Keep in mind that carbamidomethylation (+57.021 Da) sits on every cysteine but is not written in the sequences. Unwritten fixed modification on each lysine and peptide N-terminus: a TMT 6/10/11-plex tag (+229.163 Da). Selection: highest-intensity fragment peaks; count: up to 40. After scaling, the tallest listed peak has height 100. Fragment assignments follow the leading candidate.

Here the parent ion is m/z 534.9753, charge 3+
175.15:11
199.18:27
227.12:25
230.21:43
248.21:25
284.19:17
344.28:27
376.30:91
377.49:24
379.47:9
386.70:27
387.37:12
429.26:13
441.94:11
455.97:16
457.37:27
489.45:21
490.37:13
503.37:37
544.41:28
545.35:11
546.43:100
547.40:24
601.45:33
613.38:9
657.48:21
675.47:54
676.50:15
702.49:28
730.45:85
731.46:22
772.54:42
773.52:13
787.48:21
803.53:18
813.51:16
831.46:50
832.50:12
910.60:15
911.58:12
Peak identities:
344.28: b1
376.30: y1
377.49: y1+i
386.70: y5^2
455.97: b7-18^2
457.37: b2
489.45: y2
544.41: b3
545.35: b3+i
546.43: y3
547.40: y3+i
601.45: b4
657.48: y4-18
675.47: y4
676.50: y4+i
730.45: b5
731.46: b5+i
772.54: y5
773.52: y5+i
813.51: b6-18
831.46: b6
832.50: b6+i
Proposed peptide: NISGETPEGIK [99%]
Precursor error: +0.6 ppm; Explained intensity: 69%; Bonds covered: 10 of 10; Source protein: HMG box transcription factor BBX (BBX, Q8WY36); Location: 563-573; Residues the ladder does not order: none

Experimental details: Sample organism: Homo sapiens. Protease for the digest: trypsin. The peptide ions were fragmented by HCD; the mass spectrometer was Orbitrap Fusion. Fragment masses are of low resolution, good to about 0.5 m/z.